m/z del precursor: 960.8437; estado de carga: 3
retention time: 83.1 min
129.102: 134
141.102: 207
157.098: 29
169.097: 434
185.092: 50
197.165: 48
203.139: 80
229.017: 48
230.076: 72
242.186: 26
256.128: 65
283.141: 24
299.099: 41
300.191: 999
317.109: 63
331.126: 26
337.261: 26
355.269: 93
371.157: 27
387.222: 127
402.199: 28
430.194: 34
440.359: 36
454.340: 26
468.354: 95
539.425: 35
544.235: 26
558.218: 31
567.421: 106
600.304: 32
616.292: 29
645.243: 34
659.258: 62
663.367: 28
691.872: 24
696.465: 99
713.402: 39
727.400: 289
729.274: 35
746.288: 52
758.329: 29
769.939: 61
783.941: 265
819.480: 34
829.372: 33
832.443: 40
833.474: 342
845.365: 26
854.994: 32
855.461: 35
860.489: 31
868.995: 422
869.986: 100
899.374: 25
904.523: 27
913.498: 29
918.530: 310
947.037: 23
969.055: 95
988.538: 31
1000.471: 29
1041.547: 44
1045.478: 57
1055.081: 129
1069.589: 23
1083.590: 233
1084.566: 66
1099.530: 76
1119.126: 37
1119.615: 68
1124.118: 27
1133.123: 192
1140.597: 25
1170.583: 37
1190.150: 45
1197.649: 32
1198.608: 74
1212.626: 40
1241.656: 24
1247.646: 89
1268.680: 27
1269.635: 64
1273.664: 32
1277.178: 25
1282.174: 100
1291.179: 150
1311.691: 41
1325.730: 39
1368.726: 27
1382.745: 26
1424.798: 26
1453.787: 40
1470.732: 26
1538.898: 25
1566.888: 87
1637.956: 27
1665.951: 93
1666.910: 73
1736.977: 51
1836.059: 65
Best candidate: KLIIVEGC[+57.0215]QRQGAIVAVTGDGVNDSPAL
Match probability: 0.99
Molecular formula: C123H210N36O41S
Theoretical neutral mass: 2879.5175 Da
Precursor mass error: -2.9 ppm
Share of listed intensity explained: 76%
Backbone bonds with an ion: 20 of 27
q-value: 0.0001
Observed mass: 2879.509 Da
Peak labels: y2 (203.139), y3 (300.191), y4 (387.222), y6 (616.292), y11 (1045.478), b2 (242.186), b3 (355.269), b4 (468.354), b5 (567.421), b6 (696.465), b11 (1325.730), b11²⁺ (663.367), b12 (1382.745), b12²⁺ (691.872), b13 (1453.787), b13²⁺ (727.400), b14 (1566.888), b14²⁺ (783.941), b15 (1665.951), b15²⁺ (833.474), b16 (1736.977), b16²⁺ (868.995), b17 (1836.059), b17²⁺ (918.530), b18²⁺ (969.055), b20²⁺ (1055.081), b21²⁺ (1083.590), b22²⁺ (1133.123), b23²⁺ (1190.150), b24²⁺ (1247.646), b25²⁺ (1291.179), b3-H2O (337.261), b16-NH3²⁺ (860.489), b22-H2O²⁺ (1124.118), b25-H2O²⁺ (1282.174), a4 (440.359), a5 (539.425), a15 (1637.956), internal GV-CO (129.102), internal PA-CO (141.102), internal GV (157.098), internal PA (169.097), internal SP (185.092), internal ND (230.076), internal SPA (256.128), internal NDS-H2O (299.099), internal NDS (317.109), internal TGDG (331.126), internal DSPA (371.157)

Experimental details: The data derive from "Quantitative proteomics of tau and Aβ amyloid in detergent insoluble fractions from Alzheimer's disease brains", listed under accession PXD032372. The sample under study is from Homo sapiens. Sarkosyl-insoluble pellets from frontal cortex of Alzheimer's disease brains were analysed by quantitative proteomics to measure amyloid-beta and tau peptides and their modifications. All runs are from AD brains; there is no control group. Sample details: material: frontal cortex; clinical group: Alzheimer's disease. The proteins were cleaved with Lys-N. Fragmentation: HCD; instrument: Orbitrap Eclipse.